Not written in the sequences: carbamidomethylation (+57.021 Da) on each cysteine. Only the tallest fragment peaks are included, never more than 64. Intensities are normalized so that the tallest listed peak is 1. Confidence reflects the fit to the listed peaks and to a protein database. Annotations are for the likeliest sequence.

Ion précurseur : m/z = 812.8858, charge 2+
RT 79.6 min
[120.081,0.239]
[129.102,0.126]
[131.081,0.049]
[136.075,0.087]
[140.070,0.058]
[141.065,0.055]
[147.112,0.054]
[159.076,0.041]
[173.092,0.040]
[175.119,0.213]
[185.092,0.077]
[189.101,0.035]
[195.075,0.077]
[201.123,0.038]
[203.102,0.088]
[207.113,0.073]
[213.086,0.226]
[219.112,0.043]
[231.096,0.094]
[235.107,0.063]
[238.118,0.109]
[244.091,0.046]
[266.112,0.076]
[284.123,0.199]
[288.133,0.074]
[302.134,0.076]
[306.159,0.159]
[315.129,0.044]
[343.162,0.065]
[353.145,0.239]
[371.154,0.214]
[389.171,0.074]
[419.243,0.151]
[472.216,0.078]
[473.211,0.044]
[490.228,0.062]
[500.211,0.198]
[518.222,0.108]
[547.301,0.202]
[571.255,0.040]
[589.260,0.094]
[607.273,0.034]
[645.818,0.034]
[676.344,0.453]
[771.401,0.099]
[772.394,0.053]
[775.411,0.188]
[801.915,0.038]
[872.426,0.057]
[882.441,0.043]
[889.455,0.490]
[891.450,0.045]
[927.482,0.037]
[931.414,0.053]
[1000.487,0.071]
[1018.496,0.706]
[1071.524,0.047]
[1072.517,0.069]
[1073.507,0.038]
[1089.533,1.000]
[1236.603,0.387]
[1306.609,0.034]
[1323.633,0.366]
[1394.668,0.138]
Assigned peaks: y1 = 175.119, y2 = 306.159, y3 = 419.243, y4 = 547.301, y5 = 676.344, y6 = 775.411, y7 = 889.455, y8 = 1018.496, y9 = 1089.533, y10 = 1236.603, y11 = 1323.633, y12 = 1394.668, b2 = 231.096, b3 = 302.134, b6 = 607.273, y7-NH3 = 872.426, y8-H2O = 1000.487, y9-H2O = 1071.524, y9-NH3 = 1072.517, y11-NH3 = 1306.609, b2-H2O = 213.086, b3-H2O = 284.123, b4-H2O = 371.154, b5-H2O = 518.222, b6-H2O = 589.260, b9-H2O = 931.414, a2 = 203.102, internal AS-CO = 131.081, internal AS-H2O = 141.065, internal AS = 159.076, internal TA = 173.092, internal SF-CO = 207.113, internal FA = 219.112, internal SF = 235.107, internal EN = 244.091, internal AEN = 315.129, internal ENV = 343.162, imm(F) = 120.081
Peptide call: ETASFAENVEQLMR
Chance of being right: 99%
Competing matches: none close
Modifications: none | Calculated mass: 1623.7563 Da | Precursor mass error: +0.5 ppm | Share of listed intensity explained: 78% | Cleavages seen: 12 of 13 | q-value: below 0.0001 | From protein: Heat shock protein 83 (100114164, A0A7M7G1R4) | Species: Nasonia vitripennis | Neutral mass: 1623.757 Da | Order not shown by the fragments: E1-T2

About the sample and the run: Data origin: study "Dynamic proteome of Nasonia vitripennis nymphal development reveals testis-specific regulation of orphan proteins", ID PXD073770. organism=Nasonia vitripennis. Protease used: trypsin. MS used: Q Exactive HF.